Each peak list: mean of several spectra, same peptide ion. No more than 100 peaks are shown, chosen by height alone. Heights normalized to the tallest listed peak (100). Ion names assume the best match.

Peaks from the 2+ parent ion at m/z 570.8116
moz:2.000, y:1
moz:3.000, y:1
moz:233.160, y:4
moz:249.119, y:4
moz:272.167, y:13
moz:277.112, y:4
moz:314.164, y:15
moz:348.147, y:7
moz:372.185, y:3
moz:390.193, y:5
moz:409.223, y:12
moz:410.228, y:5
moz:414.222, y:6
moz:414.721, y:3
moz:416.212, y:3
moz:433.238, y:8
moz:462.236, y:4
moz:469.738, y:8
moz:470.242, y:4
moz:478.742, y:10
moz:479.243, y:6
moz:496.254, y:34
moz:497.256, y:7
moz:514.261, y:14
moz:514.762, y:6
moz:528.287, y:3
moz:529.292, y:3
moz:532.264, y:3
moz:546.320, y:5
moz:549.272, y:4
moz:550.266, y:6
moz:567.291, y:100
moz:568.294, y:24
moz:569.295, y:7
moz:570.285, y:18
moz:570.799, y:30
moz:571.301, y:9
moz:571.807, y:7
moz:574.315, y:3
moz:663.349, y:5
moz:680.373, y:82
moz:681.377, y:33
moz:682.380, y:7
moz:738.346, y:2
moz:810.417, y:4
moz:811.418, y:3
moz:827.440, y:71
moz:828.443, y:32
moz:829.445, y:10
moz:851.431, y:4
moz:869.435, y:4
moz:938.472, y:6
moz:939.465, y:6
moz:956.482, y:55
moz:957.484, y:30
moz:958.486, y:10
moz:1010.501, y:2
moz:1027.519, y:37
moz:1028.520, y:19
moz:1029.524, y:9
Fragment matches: 249.119 internal EF-CO | 272.167 y2 | 277.112 internal EF | 314.164 b3 | 348.147 internal AEF | 372.185 internal EFL-H2O | 390.193 internal EFL | 409.223 y3 | 410.228 y3 isotope | 414.222 y7 2+ | 414.721 y7 2+ isotope | 469.738 y8-H2O 2+ | 470.242 y8-H2O 2+ isotope | 478.742 y8 2+ | 479.243 y8 2+ isotope | 496.254 y4 | 497.256 y4 isotope | 514.261 y9 2+ | 514.762 y9 2+ isotope | 546.320 a5 | 550.266 y5-NH3 | 567.291 y5 | 568.294 y5 isotope | 569.295 y5 2nd isotope | 570.799 parent 2+ | 571.301 parent 2+ isotope | 571.807 parent 2+ 2nd isotope | 574.315 b5 | 663.349 y6-NH3 | 680.373 y6 | 681.377 y6 isotope | 682.380 y6 2nd isotope | 810.417 y7-NH3 | 811.418 y7-NH3 isotope | 827.440 y7 | 828.443 y7 isotope | 829.445 y7 2nd isotope | 851.431 b8-H2O | 869.435 b8 | 938.472 y8-H2O | 939.465 y8-H2O isotope | 956.482 y8 | 957.484 y8 isotope | 958.486 y8 2nd isotope | 1027.519 y9 | 1028.520 y9 isotope | 1029.524 y9 2nd isotope
Top candidate: IAEFLASHPR - 99%
Modifications: none
Cleavages seen: 8 of 9
Order not fixed by the main ion series: P9-R10

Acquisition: The sample material stems from Zea mays. Fragmentation | CID.